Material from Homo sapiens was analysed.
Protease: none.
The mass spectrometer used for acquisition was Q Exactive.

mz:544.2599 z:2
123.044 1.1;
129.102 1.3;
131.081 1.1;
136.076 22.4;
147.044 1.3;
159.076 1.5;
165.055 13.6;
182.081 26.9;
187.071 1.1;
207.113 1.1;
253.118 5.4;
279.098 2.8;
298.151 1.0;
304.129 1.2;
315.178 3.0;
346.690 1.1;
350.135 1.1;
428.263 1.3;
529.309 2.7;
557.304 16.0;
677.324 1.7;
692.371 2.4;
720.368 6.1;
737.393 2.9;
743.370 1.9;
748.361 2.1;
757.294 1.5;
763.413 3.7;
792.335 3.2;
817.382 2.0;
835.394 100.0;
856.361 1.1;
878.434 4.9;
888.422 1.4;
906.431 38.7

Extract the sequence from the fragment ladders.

Taking the precursor at m/z 544.2599 with its charge of 2+, we get a neutral mass of 1086.505 Da.

b series read N-terminus first; origin at a proton (1.007):
b2 159.076: +158.069 = a gap consistent with A + S, or G + T
b3 315.178: +156.102 = R
b4 428.263: +113.085 = L/I
b5 557.304: +129.041 = E
b6 720.368: +163.064 = Y
b7 835.394: +115.026 = D
b8 906.431: +71.037 = A
Going from the last b ion to the whole peptide (MH+ minus water): 163.07 = Y

Partial sequence: (158.069 Da)RLEYDAY. I and L are not distinguished.

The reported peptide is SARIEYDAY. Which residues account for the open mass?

The gap of 158.069 is SA, calculated 158.069.
The whole peptide comes to 1086.498 Da, against 1086.505 measured.

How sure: very high
Fragment matches:
* 131.081 = a2
* 136.076 = imm(Y)
* 159.076 = b2
* 182.081 = y1
* 187.071 = internal-DA
* 253.118 = y2
* 279.098 = internal-YD
* 298.151 = b3-NH3
* 315.178 = b3
* 350.135 = y3-H2O
* 428.263 = b4
* 529.309 = a5
* 557.304 = b5
* 692.371 = a6
* 720.368 = b6
* 817.382 = b7-H2O
* 835.394 = b7
* 878.434 = a8
* 888.422 = b8-H2O
* 906.431 = b8